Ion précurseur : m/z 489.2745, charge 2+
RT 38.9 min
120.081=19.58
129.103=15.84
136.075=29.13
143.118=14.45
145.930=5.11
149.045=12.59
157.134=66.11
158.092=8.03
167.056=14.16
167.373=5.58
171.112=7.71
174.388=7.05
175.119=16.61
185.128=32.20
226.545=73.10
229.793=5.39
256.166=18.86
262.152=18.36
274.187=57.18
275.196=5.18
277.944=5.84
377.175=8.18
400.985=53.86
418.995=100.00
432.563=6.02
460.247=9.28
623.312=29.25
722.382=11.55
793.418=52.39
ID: AIAVYADVR 0.99
Modified residues: none; Molecular formula: C44H72N12O13; Calculated monoisotopic mass: 976.5342 Da; Precursor mass error: +0.3 ppm; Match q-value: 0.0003; Neutral mass: 976.534 Da
Peaks accounted for: 175.119 [y1]; 274.187 [y2]; 460.247 [y4]; 623.312 [y5]; 722.382 [y6]; 793.418 [y7]; 185.128 [b2]; 256.166 [b3]; 158.092 [y1-NH3]; 157.134 [a2]; 143.118 [int AV-CO]; 171.112 [int AV]; 136.075 [imm. Y]

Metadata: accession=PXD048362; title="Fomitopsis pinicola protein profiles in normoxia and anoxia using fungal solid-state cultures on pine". The sample was obtained from Fomitopsis pinicola. The peptides come from proteins digested with trypsin. Run on Orbitrap Exploris 480.